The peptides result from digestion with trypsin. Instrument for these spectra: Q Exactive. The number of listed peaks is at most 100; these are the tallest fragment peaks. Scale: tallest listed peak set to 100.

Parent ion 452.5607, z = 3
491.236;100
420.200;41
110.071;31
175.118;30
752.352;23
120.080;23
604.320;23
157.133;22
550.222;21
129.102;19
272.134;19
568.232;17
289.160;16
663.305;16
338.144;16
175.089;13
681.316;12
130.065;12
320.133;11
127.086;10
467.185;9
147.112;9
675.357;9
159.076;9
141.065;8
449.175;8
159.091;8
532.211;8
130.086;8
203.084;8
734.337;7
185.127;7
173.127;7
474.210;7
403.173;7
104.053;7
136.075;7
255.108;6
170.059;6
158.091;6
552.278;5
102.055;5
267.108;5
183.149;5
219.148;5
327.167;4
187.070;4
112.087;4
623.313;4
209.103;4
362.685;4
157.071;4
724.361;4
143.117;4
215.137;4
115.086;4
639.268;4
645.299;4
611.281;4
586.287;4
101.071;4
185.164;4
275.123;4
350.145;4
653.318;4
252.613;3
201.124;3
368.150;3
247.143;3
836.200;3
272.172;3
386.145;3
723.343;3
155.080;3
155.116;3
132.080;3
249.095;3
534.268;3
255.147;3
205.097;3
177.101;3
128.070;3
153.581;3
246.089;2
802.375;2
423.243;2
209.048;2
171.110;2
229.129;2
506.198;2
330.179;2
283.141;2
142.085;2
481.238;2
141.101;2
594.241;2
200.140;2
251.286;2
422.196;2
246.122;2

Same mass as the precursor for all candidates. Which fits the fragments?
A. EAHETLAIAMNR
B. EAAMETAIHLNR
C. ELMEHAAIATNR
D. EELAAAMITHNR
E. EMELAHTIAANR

A, namely EAHETLAIAMNR.

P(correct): 0.98
Annotated peaks:
102.06 → a1
104.05 → imm(M)
110.07 → imm(H)
112.09 → imm(R-NH3)
157.13 → internal LA-CO
158.09 → y1-NH3
175.09 → internal AM-CO
175.12 → y1
185.13 → internal LA
203.08 → internal AM
209.10 → internal AH
215.14 → internal TL
246.09 → internal MN
246.12 → y4 2+
249.10 → internal HE-H2O
267.11 → internal HE
272.13 → y2-NH3
289.16 → y2
320.13 → b3-H2O
338.14 → b3
403.17 → y3-NH3
420.20 → y3
449.18 → b4-H2O
467.19 → b4
474.21 → y4-NH3
481.24 → internal HETL
491.24 → y4
550.22 → b5-H2O
568.23 → b5
604.32 → y5
653.32 → a6
663.31 → b6-H2O
675.36 → y6
681.32 → b6
724.36 → a7
734.34 → b7-H2O
752.35 → b7